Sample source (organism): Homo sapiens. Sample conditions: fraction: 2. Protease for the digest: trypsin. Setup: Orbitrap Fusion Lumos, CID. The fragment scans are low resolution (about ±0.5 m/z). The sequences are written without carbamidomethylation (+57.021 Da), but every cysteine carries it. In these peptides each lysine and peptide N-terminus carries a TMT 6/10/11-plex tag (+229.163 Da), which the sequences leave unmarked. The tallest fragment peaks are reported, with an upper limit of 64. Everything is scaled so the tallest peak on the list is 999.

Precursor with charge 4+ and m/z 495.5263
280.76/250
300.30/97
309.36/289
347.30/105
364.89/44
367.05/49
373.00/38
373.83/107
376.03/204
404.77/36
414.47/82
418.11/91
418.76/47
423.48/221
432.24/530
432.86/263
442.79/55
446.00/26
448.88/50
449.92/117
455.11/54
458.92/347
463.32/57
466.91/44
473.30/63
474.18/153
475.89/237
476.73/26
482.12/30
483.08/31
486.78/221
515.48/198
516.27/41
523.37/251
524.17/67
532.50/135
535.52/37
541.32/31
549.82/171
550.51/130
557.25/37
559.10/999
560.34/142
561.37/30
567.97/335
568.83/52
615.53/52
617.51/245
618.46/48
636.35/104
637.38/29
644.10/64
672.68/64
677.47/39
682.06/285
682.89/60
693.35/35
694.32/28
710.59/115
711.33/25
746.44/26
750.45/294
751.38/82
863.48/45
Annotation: 463.32 (y2+) | 280.76 (y3++) | 309.36 (y4++) | 746.44 (y5+) | 373.83 (y5++) | 458.92 (y7++) | 515.48 (y8++) | 559.10 (y9++) | 615.53 (y10++) | 644.10 (y11++) | 473.30 (b3+) | 636.35 (b4+) | 693.35 (b5+) | 750.45 (b6+) | 863.48 (b7+) | 432.24 (b7++) | 475.89 (b8++) | 532.50 (b9++) | 567.97 (b10++) | 682.06 (b12++) | 710.59 (b13++) | 523.37 (b9-H2O++) | 617.51 (y4+ or b11++) | 637.38 (b4+ 13C) | 751.38 (b6+ 13C)
Proposed peptide: DAGYGGISLAVEGPSK
Match probability: 99%
PTMs: only the fixed ones
Molecular formula: C82[13C]8H145N19[15N]2O28
Precursor mass error: -0.8 ppm
Explained intensity: 63%
Bonds covered: 12 of 15
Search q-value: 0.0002
Species: Homo sapiens
Measured neutral mass: 1978.076 Da